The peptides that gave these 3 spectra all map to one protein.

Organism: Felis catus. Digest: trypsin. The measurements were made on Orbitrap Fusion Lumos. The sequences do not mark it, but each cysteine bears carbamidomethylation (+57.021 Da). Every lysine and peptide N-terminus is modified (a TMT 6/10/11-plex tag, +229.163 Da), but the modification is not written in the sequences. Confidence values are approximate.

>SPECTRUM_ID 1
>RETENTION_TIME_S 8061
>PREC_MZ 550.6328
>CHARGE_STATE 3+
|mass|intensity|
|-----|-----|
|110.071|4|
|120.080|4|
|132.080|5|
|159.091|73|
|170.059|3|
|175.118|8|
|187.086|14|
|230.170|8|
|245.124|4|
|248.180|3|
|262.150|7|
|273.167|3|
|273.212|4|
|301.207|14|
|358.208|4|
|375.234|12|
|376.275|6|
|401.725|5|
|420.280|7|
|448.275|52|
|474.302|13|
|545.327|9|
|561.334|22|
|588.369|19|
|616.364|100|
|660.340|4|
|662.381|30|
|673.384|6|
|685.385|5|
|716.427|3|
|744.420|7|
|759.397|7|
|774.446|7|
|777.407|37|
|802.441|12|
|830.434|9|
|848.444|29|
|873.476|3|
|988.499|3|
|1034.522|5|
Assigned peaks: imm. F = 120.080 | imm. W = 159.091 | y(1)+ = 175.118 | cleaved tag = 230.170 | y(2)-NH3+ = 245.124 | y(2)+ = 262.150 | a(1)+ = 273.212 | b(1)+ = 301.207 | y(3)-NH3+ = 358.208 | y(3)+ = 375.234 | a(2)+ = 420.280 | b(2)+ = 448.275 | y(4)+ = 474.302 | b(3)+ = 545.327 | y(5)+ = 561.334 | a(4)+ = 588.369 | b(4)+ = 616.364 | y(6)+ = 662.381 | y(7)-H2O+ = 759.397 | a(5)+ = 774.446 | y(7)+ = 777.407 | b(5)+ = 802.441 | y(8)-H2O+ = 830.434 | y(8)+ = 848.444 | b(6)+ = 873.476 | b(7)+ = 988.499 | y(9)+ = 1034.522
Putative peptide: AFPAWADTSVLSR 0.99

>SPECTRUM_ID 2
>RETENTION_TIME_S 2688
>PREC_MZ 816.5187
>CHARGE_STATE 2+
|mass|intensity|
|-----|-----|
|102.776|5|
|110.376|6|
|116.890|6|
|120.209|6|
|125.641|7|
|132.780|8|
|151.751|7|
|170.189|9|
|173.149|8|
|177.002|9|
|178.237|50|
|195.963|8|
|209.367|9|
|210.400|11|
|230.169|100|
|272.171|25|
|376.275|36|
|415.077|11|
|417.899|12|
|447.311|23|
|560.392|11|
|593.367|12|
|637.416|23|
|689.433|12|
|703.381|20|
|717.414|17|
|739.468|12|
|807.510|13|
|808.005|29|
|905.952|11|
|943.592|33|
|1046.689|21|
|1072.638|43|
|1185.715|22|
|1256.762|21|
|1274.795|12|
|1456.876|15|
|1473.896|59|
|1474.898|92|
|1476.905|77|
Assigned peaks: cleaved tag = 230.169 | y(1)+ = 376.275 | y(2)+ = 447.311 | y(3)+ = 560.392 | b(6)++ = 593.367 | y(7)++ = 637.416 | y(4)+ = 689.433 | p-H2O++ = 807.510 | p-NH3++ = 808.005 | b(4)+ = 943.592 | y(5)+ = 1046.689 | b(5)+ = 1072.638 | b(6)+ = 1185.715 | b(7)+ = 1256.762
Putative peptide: ENLKEIAK 0.98

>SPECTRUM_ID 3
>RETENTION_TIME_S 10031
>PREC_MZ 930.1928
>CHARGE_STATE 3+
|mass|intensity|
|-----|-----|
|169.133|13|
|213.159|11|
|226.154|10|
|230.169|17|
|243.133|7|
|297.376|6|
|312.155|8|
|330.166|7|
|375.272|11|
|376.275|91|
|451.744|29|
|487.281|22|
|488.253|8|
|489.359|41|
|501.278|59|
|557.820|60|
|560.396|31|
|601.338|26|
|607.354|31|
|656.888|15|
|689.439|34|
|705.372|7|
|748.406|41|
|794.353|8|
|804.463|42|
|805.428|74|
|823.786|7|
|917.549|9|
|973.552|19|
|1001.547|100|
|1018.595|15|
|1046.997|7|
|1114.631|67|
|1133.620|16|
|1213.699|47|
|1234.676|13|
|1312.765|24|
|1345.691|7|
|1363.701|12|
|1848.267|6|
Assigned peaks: int(VL) = 213.159 | cleaved tag = 230.169 | int(EI) = 243.133 | int(DTL-H2O) = 312.155 | int(DTL) = 330.166 | y(1)+ = 376.275 | b(2)+ = 488.253 | y(2)+ = 489.359 | y(3)+ = 560.396 | b(3)+ = 601.338 | y(4)+ = 689.439 | b(4)+ = 748.406 | y(5)+ = 804.463 | b(5)+ = 805.428 | y(6)+ = 917.549 | a(7)+ = 973.552 | b(7)+ = 1001.547 | y(7)+ = 1018.595 | b(8)+ = 1114.631 | y(8)+ = 1133.620 | b(9)+ = 1213.699 | y(9)+ = 1234.676 | b(10)+ = 1312.765 | y(10)-H2O+ = 1345.691 | y(10)+ = 1363.701
Putative peptide: EEIFGPVLVVLETDTLDEAIK 0.99

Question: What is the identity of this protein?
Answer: methylmalonate-semialdehyde dehydrogenase (CoA acylating) (ALDH6A1, A0ABI8AAA9).

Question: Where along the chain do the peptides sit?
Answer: AFPAWADTSVLSR (124-136), ENLKEIAK (149-156), EEIFGPVLVVLETDTLDEAIK (451-471).

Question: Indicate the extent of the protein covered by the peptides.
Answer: In residues: 42 of 570, or 7%.